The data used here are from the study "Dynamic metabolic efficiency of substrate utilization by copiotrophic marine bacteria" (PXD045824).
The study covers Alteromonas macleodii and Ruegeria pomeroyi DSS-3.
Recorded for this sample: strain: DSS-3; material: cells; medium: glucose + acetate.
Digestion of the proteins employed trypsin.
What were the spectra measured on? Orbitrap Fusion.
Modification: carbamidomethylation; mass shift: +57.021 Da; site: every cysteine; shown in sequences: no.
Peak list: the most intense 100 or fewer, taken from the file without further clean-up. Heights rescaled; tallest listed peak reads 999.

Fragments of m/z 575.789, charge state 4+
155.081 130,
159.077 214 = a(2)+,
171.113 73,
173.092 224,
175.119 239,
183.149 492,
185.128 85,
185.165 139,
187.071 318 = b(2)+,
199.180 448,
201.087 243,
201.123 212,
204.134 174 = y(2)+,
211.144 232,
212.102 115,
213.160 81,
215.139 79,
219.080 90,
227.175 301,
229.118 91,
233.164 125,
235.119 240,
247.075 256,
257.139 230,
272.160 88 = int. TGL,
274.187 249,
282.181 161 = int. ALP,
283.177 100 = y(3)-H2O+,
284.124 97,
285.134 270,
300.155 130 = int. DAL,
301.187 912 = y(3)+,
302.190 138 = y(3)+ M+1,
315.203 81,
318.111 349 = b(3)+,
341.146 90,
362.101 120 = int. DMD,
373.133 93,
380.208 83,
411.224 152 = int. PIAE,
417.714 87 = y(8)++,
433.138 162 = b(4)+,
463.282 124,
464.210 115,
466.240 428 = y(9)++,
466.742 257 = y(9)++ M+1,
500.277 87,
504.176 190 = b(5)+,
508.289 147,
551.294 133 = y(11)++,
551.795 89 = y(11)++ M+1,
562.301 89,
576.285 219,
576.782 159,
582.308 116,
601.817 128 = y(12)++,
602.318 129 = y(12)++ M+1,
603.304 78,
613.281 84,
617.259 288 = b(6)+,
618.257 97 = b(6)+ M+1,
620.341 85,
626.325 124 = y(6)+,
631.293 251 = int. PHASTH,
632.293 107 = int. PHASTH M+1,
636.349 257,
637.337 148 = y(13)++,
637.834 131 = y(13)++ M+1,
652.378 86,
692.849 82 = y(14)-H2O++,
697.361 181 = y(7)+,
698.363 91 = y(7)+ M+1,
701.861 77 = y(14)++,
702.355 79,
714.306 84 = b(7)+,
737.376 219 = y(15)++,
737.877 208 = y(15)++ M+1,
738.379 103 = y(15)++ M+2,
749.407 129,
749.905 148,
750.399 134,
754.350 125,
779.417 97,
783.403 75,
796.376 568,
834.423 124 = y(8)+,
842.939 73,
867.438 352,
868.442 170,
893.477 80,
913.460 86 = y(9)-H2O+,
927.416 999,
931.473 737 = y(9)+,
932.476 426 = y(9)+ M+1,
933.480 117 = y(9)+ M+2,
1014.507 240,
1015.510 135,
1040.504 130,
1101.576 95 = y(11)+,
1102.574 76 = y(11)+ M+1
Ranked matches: {"ADMDALPIAEATGLPHASTHPGK": "99%"}
Modifications: none
Elemental formula: C99H158N28O33S
Monoisotopic mass: 2299.1267 Da
Protein match: Amidohydrolase family protein (SPO2809, Q5LPN9)
Location: 78-100
Neutral mass: 2299.127 Da